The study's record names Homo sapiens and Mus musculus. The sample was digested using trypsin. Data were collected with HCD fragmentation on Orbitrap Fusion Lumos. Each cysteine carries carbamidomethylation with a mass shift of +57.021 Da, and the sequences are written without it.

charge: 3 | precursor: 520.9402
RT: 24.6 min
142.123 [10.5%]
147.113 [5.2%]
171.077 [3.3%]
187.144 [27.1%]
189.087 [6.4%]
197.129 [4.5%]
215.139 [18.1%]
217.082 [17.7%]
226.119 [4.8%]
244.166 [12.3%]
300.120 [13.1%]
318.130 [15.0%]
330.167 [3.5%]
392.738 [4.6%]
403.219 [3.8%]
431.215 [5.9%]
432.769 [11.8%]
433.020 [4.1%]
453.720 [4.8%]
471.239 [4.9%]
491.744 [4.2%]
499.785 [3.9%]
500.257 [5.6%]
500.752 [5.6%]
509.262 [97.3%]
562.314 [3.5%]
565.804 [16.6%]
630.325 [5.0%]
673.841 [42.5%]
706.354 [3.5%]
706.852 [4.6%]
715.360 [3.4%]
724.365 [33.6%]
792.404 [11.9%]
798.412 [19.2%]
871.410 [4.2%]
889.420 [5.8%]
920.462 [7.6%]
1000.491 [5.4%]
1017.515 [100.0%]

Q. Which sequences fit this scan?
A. ITSEIPQTERMQK
Confidence in the match: 0.99

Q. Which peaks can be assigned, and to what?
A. y1 at 147.113, int. TS-H2O at 171.077, a2 at 187.144, int. TS at 189.087, b2-H2O at 197.129, b2 at 215.139, int. SE at 217.082, int. PQ at 226.119, int. TSE-H2O at 300.120, int. TSE at 318.130, int. SEI at 330.167, a4 at 403.219, b4 at 431.215, y8-H2O^2+ at 500.257, y8-NH3^2+ at 500.752, y8^2+ at 509.262, y4 at 562.314, y9^2+ at 565.804, y10^2+ at 630.325, y11^2+ at 673.841, y12-H2O^2+ at 715.360, y12^2+ at 724.365, y6 at 792.404, y7 at 920.462, y8-NH3 at 1000.491, y8 at 1017.515

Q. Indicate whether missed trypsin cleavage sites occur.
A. The missed-cleavage count is 1, with no cut after R10.

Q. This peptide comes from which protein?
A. SAP domain-containing ribonucleoprotein (SARNP, P82979, Homo sapiens), residues 93 to 105.

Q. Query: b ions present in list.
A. b2 and b4.